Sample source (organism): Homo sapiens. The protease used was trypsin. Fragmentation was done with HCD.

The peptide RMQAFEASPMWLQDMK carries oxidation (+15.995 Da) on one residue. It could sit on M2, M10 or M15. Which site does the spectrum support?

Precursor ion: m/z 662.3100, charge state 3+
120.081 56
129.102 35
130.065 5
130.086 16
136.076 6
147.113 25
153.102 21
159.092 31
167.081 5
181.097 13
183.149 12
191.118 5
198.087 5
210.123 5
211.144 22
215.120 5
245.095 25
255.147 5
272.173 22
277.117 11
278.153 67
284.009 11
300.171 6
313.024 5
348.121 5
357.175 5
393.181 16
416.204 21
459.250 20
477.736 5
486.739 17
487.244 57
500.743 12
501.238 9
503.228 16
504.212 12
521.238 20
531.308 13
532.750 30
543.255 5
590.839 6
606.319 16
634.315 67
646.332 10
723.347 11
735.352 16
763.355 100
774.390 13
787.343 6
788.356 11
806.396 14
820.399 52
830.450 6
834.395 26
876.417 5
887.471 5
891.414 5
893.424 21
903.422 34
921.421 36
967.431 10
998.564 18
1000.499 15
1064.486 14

What is seen for y(2) at 278.153, y(4) at 521.238 and y(6) at 820.399 fits M10 and does not fit M15. There is a fit between b(4) at 487.244, b(6) at 763.355 and b(8) at 921.421 and M10, and none between b(4) at 487.244, b(6) at 763.355 and b(8) at 921.421 and M2. M10 bears the modification, and the peptide is RMQAFEASPM(+15.99)WLQDMK.

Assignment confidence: near certain, 99%
Assigned peaks: 120.08 F immonium, 129.10 y(1)-H2O, 130.09 y(1)-NH3, 147.11 y(1), 159.09 W immonium, 245.10 PM(+15.99) internal, 277.12 FE internal, 278.15 y(2), 300.17 WL internal, 357.18 LQD internal, 393.18 y(3), 416.20 b(3), 459.25 a(4), 487.24 b(4), 500.74 b(9)-H2O^2, 503.23 y(4)-H2O, 504.21 y(4)-NH3, 521.24 y(4), 532.75 y(8)^2, 543.26 WLQD internal, 606.32 a(5), 634.32 b(5), 763.36 b(6), 787.34 PM(+15.99)WLQD internal, 788.36 b(13)-NH3^2, 806.40 a(7), 820.40 y(6), 834.40 b(7), 893.42 a(8), 903.42 b(8)-H2O, 921.42 b(8), 967.43 y(7), 1064.49 y(8)